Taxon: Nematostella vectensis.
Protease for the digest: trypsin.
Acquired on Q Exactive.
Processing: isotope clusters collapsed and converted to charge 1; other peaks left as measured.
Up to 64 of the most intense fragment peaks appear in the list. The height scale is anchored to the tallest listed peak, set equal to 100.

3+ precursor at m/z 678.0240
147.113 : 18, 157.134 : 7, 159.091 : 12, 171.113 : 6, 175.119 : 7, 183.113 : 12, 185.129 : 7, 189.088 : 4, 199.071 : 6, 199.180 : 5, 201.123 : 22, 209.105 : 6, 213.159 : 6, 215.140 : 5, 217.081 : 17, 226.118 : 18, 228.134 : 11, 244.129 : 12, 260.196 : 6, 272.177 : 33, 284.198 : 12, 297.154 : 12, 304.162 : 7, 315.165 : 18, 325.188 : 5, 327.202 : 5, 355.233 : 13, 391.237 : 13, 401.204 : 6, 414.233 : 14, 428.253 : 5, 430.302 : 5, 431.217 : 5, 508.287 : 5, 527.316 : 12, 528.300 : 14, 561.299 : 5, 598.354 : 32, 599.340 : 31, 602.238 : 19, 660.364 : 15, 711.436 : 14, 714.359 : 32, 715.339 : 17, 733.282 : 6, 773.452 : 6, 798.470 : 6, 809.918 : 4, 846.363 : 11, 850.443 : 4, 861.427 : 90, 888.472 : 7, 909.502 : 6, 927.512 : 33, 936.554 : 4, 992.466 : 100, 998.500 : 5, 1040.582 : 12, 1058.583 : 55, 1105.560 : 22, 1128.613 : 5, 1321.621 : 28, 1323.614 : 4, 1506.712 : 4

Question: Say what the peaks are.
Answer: y1+ at 147.113 | y2+ at 260.196 | y3+ at 391.237 | y4+ at 528.300 | y5+ at 599.340 | y6+ at 714.359 | y7+ at 861.427 | y7++ at 431.217 | y8+ at 992.466 | y9+ at 1105.560 | y11+ at 1321.621 | y14++ at 809.918 | b2+ at 244.129 | b3+ at 315.165 | b4+ at 414.233 | b5+ at 527.316 | b6+ at 598.354 | b7+ at 711.436 | b8+ at 798.470 | b9+ at 927.512 | b10+ at 1040.582 | y15-H2O++ at 850.443 | b2-H2O+ at 226.118 | b3-H2O+ at 297.154 | b9-H2O+ at 909.502 | internal LA-CO at 157.134 | internal AV at 171.113 | internal IS-H2O at 183.113 | internal LA at 185.129 | internal SE-CO at 189.088 | internal SE-H2O at 199.071 | internal IS at 201.123 | internal AH at 209.105 | internal VL at 213.159 | internal SE at 217.081 | internal AVL at 284.198 | internal AVLA at 355.233 | internal AISE at 401.204

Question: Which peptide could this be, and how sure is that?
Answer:
#1 DKAVLAISEIMFDAHMLK | 99%